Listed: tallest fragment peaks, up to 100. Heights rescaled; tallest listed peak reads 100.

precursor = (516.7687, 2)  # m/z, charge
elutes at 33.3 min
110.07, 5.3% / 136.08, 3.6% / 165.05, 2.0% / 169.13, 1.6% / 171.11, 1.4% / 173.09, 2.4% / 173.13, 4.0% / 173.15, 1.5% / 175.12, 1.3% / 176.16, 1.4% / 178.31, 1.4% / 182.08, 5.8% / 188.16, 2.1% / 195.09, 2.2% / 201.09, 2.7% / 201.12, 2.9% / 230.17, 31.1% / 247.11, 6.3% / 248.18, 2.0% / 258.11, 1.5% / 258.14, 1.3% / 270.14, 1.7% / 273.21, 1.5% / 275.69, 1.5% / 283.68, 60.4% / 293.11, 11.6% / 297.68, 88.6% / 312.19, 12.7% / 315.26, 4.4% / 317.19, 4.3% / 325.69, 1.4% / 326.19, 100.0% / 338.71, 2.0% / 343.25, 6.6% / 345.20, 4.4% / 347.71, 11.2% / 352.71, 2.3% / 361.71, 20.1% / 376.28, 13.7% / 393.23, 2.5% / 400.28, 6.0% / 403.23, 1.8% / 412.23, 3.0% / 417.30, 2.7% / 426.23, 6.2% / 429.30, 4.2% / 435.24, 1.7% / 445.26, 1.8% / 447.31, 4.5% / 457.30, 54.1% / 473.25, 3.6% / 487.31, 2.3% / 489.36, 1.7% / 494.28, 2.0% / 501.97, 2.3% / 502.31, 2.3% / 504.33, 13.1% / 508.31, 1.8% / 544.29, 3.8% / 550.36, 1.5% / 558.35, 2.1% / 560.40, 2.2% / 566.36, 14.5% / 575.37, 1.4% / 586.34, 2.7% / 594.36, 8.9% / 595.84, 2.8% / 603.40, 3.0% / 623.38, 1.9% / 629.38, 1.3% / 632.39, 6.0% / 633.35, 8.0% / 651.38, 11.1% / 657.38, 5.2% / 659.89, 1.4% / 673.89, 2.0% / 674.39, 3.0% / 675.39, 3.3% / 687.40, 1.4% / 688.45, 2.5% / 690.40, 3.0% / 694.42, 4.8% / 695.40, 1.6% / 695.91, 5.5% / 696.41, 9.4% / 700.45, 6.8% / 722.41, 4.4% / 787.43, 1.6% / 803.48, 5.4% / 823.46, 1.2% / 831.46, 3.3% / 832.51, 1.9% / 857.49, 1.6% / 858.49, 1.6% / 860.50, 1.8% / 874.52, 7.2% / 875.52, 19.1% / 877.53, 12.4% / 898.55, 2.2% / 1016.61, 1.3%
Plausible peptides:
- (+229.16)-IGGHGAEY (98%)
Modifications: a TMT 6/10/11-plex tag on the N-terminus | Chemical formula: C43[13C]4H70N11[15N]O14 | Mass error: -1.0 ppm | Bonds covered: 7 of 7 | Measured neutral mass: 1031.523 Da | Order not shown by the fragments: none
Peak annotations: 326.19 b5++, 297.68 b4++, 457.30 b3+, 230.17 intact tag, 361.71 b6++, 566.36 a4+, 293.11 y2-H2O+, 651.38 b5+, 594.36 b4+, 343.25 b1+, 426.23 b7++, 400.28 b2+, 182.08 y1+, 110.07 imm(H), 694.42 a6+, 315.26 a1+, 722.41 b6+, 317.19 b5-H2O++, 429.30 a3+, 136.08 imm(Y), 201.09 internal-AE, 173.09 internal-AE-CO, 352.71 b6-H2O++, 195.09 internal-GH, 623.38 a5+, 258.11 internal-GAE

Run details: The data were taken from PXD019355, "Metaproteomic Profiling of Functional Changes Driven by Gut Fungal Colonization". The analysed material came from Mus musculus. Gnotobiotic mice were colonized with a bacterial consortium, a fungal consortium, both, or kept germ-free to study how gut fungi change the host proteome. Jejunal tissue was analysed with TMT 6-plex labelling, with several samples mixed in each run. Sample conditions: material: jejunal tissue. Proteolysis was carried out with trypsin. Mass spectrometer Orbitrap Fusion Lumos, fragmentation HCD.